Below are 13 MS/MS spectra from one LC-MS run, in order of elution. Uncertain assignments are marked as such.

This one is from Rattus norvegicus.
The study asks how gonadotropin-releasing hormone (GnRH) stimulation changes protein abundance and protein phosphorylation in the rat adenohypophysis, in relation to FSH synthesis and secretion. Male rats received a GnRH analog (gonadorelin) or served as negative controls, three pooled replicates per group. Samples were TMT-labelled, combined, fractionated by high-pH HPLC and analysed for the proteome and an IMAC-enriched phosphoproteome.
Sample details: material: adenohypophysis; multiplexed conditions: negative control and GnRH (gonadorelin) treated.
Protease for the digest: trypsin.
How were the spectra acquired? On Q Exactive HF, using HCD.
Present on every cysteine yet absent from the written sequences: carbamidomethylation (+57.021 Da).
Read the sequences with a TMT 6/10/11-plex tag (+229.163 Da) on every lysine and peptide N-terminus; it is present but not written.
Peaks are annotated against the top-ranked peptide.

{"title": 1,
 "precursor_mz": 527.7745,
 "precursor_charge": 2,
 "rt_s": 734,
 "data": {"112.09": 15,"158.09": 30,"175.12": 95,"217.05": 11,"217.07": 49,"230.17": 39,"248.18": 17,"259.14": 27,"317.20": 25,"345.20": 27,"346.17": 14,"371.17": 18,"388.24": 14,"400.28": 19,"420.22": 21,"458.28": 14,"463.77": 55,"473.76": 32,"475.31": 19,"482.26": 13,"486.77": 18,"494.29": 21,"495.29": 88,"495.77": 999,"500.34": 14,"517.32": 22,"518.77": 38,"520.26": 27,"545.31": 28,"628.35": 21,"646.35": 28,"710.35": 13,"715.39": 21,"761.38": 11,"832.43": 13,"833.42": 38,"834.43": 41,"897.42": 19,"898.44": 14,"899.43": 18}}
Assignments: 175.12 y1, 710.35 y6, 345.20 b1, 458.28 b2, 545.31 b3, 158.09 y1-NH3, 259.14 y2-NH3, 346.17 y3-NH3, 646.35 y6-CH4SO, 628.35 b4-CH4SO, 715.39 b5-CH4SO, 317.20 a1, 517.32 a3, 495.77 parent-CH4SO++, 518.77 parent-H2O++, 112.09 Imm-R-NH3, 230.17 cleaved tag
Candidate: DLSM(ox)STR - 99%

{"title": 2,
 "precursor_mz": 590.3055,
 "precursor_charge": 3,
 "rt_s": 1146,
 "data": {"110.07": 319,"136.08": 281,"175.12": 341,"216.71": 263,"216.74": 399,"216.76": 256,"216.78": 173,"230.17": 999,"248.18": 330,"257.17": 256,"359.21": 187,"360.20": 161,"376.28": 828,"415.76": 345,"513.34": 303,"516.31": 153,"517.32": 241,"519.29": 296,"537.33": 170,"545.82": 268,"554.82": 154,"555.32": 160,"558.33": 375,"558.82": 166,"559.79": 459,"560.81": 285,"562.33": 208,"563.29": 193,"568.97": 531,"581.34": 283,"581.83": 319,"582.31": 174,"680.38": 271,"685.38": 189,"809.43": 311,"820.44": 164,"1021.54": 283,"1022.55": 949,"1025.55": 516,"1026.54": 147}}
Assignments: 376.28 y1, 513.34 y2, 257.17 y2++, 685.38 y4, 517.32 b3, 680.38 b4, 809.43 b5, 568.97 parent-CH4SO+++, 110.07 Imm-H, 136.08 Imm-Y, 230.17 cleaved tag
Candidate: SSLYEQM(ox)GDHK - 99%

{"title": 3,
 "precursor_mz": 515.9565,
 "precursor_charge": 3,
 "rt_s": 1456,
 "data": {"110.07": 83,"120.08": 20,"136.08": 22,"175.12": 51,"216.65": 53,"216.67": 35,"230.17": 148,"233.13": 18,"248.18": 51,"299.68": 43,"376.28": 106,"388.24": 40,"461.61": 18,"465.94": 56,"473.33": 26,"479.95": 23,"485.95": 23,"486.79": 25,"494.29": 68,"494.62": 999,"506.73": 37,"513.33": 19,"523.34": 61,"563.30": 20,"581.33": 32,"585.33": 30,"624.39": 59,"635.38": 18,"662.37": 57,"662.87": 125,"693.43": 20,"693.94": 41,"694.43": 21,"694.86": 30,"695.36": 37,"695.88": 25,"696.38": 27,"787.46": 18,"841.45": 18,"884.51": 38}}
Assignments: 376.28 y1, 523.34 y2, 624.39 y3, 787.46 y4, 884.51 y5, 585.33 y7++, 494.62 parent-CH4SO+++, 120.08 Imm-F, 136.08 Imm-Y, 230.17 cleaved tag
Candidate: M(ox)ERPYTFK - 90%

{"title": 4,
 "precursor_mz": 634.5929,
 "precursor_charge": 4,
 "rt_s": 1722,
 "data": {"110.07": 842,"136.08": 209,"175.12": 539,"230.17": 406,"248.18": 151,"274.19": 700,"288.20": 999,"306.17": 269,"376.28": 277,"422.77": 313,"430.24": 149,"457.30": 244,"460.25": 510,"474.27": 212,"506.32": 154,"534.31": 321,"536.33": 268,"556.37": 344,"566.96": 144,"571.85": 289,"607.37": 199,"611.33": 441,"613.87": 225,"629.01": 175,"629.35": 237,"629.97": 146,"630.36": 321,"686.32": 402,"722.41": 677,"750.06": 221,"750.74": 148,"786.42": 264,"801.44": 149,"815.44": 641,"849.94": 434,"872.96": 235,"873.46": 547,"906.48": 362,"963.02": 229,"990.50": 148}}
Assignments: 175.12 y1, 288.20 y2, 474.27 y4, 611.33 y5, 306.17 y5++, 990.50 y16++, 457.30 b2, 556.37 b3, 849.94 b12++, 566.96 b12+++, 906.48 b13++, 963.02 b14++, 750.06 b17+++, 110.07 Imm-H, 230.17 cleaved tag
Candidate: QVVPHEHRPEMELLHADLR - 90%

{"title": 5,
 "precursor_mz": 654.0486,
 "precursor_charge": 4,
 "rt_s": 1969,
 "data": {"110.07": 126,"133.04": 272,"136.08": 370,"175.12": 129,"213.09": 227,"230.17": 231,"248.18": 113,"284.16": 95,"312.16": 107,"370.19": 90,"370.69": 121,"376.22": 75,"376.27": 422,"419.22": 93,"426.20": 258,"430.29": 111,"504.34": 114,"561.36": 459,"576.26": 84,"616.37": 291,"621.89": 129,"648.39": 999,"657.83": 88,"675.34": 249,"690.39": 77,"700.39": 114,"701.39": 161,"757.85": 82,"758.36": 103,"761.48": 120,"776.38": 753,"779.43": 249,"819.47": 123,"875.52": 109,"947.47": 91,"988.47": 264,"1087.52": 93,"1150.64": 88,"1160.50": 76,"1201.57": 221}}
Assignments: 175.12 y1, 1160.50 y10, 757.85 y14++, 430.29 b2, 616.37 b3, 779.43 b4, 110.07 Imm-H, 133.04 Imm-C(cam), 136.08 Imm-Y, 230.17 cleaved tag
Candidate: VTWYCCGPTVYDASHM(ox)GHAR - 90%
Likely co-fragmented peptide: GCEVTPDVNISGQK, charge 3, m/z 654.69; its peaks: 376.27 y1, 504.34 y2, 561.36 y3, 648.39 y4, 675.34 b4, 761.48 y5, 776.38 b5, 875.52 y6, 988.47 b7, 1201.57 b9

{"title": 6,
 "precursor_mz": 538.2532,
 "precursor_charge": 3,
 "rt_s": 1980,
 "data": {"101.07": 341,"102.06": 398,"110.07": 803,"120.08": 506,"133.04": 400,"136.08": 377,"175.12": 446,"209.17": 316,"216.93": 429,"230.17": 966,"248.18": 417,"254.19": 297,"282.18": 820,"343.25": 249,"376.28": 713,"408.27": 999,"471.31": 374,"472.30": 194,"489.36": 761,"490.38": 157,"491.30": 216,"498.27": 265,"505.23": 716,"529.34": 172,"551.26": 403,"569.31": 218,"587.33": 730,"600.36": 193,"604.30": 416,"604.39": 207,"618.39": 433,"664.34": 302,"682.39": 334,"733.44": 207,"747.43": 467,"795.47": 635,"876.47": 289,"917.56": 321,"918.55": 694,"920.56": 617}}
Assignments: 175.12 y1, 551.26 y4, 664.34 y5, 505.23 b2, 604.30 b3, 101.07 Imm-Q, 120.08 Imm-F, 133.04 Imm-C(cam), 230.17 cleaved tag
Candidate: CDVCGQLFNDR - 99%

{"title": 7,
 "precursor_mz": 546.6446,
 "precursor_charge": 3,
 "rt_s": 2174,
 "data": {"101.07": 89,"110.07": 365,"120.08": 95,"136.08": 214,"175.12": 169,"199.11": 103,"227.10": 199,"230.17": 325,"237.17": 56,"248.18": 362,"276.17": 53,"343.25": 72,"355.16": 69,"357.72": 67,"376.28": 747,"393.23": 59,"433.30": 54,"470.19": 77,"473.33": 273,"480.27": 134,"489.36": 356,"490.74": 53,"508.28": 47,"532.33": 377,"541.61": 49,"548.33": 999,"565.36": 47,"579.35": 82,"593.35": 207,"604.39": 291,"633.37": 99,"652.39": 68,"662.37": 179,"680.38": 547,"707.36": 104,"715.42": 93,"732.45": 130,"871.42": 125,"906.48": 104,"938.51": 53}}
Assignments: 376.28 y1, 489.36 y2, 604.39 y3, 732.45 y4, 393.23 b1, 480.27 b2, 593.35 b3, 680.38 b4, 906.48 b6, 715.42 y4-NH3, 357.72 y4-H2O++, 662.37 b4-H2O, 565.36 a3, 652.39 a4, 199.11 internal-PE-CO, 227.10 internal-PE, 355.16 internal-PEQ, 470.19 internal-PEQD, 101.07 Imm-Q, 136.08 Imm-Y, 230.17 cleaved tag
Candidate: YSLSPEQDIK - 99%

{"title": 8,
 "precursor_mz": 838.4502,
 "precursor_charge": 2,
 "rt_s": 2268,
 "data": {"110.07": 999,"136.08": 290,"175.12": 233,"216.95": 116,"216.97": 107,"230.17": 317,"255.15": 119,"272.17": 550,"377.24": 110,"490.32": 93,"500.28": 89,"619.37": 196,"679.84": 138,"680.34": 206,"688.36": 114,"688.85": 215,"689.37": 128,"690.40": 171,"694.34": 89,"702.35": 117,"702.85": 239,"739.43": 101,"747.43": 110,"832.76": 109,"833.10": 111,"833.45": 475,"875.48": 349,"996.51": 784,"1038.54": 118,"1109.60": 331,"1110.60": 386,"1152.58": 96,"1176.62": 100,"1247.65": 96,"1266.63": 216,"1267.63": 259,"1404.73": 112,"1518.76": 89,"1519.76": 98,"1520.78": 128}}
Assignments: 175.12 y1, 272.17 y2, 500.28 y4, 1176.62 b10, 1404.73 b12, 255.15 y2-NH3, 230.17 cleaved tag
Candidate: GGTLMTVTGEVEPR - 60%
Likely co-fragmented peptide: FIEAGQYNNHLYGTSVQSVR, charge 3, m/z 838.10; its peaks: 490.32 b2, 619.37 b3, 747.43 b5, 833.45 y8, 875.48 b6, 996.51 y9, 1038.54 b7, 1109.60 y10

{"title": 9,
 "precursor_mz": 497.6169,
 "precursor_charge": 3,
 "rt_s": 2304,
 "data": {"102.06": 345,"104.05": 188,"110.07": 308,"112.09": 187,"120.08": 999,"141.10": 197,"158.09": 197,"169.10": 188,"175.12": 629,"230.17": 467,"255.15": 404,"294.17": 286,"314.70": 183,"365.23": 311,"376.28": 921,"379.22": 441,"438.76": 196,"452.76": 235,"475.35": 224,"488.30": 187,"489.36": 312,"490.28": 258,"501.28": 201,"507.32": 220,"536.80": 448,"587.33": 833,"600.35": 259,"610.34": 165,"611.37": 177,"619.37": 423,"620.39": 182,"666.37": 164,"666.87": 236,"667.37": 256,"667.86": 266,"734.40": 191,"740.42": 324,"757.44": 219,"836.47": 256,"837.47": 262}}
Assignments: 175.12 y1, 490.28 y4, 587.33 y5, 294.17 y5++, 734.40 y6, 314.70 b3++, 757.44 b4, 379.22 b4++, 452.76 b5++, 501.28 b6++, 536.80 b7++, 610.34 b8++, 158.09 y1-NH3, 255.15 y2-NH3, 611.37 b3-NH3, 740.42 b4-NH3, 141.10 internal-PA-CO, 169.10 internal-PA, 102.06 Imm-E, 112.09 Imm-R-NH3, 120.08 Imm-F, 230.17 cleaved tag
Candidate: RLEEFPAFPR - 99%

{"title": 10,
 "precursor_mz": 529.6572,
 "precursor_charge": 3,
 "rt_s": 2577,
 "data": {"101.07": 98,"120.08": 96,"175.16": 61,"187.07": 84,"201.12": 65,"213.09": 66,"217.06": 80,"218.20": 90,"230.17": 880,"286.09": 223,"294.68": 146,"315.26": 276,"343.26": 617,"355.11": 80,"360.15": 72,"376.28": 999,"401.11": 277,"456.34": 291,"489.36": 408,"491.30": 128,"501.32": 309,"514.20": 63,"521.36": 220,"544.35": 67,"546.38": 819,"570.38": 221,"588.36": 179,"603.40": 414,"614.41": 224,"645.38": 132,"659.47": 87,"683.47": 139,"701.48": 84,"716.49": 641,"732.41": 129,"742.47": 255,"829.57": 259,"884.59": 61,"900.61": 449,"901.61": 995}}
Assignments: 376.28 y1, 491.30 y2, 588.36 y3, 294.68 y3++, 645.38 y4, 732.41 y5, 501.32 b3, 614.41 b4, 742.47 b5, 101.07 Imm-Q, 230.17 cleaved tag
Candidate: TGLLQLSGPDK - 99%

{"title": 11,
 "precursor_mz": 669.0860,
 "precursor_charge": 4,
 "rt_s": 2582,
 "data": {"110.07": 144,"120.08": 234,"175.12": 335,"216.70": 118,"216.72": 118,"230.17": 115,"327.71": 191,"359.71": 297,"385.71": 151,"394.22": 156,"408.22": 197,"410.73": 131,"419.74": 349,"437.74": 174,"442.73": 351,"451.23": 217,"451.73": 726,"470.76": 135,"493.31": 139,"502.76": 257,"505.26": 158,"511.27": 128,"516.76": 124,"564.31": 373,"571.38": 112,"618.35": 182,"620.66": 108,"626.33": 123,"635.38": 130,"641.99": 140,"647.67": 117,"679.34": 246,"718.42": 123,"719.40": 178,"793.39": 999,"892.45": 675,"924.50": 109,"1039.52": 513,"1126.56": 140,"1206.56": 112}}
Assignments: 175.12 y1, 626.33 y4, 110.07 Imm-H, 230.17 cleaved tag
Candidate: YPGDHELLWEVEGVGHWHQR - 60%

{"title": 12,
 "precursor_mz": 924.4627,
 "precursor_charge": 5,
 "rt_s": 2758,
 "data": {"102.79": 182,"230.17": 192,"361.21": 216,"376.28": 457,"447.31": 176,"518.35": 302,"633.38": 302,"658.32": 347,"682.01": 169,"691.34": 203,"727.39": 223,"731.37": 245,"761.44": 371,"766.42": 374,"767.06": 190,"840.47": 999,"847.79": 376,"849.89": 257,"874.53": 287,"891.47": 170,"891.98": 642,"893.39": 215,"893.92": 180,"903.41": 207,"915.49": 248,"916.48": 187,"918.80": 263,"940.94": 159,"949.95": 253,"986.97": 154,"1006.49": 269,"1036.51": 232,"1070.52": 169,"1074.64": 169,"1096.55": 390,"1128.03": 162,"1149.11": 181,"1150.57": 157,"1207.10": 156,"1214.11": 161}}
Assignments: 376.28 y1, 766.42 y10++, 1096.55 y16++, 731.37 y16+++, 986.97 b15++, 658.32 b15+++, 1036.51 b16++, 691.34 b16+++, 767.06 b18+++, 1214.11 b19++, 949.95 b14-NH3++, 230.17 cleaved tag
Candidate: STVHDQEHIMEHLEGVINQPEAEM(ox)SPQELQLHYFK - 60%

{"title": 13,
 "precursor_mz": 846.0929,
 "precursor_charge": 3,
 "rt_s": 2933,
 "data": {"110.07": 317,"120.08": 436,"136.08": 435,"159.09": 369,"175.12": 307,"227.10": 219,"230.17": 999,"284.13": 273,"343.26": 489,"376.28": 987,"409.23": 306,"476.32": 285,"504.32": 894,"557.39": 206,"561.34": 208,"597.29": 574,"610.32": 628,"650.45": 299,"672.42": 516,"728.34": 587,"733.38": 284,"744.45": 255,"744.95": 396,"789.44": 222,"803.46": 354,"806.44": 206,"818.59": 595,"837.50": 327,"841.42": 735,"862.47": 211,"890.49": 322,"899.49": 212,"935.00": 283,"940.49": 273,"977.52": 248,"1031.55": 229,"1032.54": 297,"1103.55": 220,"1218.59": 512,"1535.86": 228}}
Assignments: 175.12 y1, 409.23 y3, 597.29 y5, 728.34 y6, 841.42 y7, 940.49 y8, 1103.55 y9, 1218.59 y10, 557.39 b3, 672.42 b4, 803.46 b5, 890.49 b6, 977.52 b7, 110.07 Imm-H, 136.08 Imm-Y, 230.17 cleaved tag
Candidate: TIIDMSSANGVDYVIMGMPHR - 98%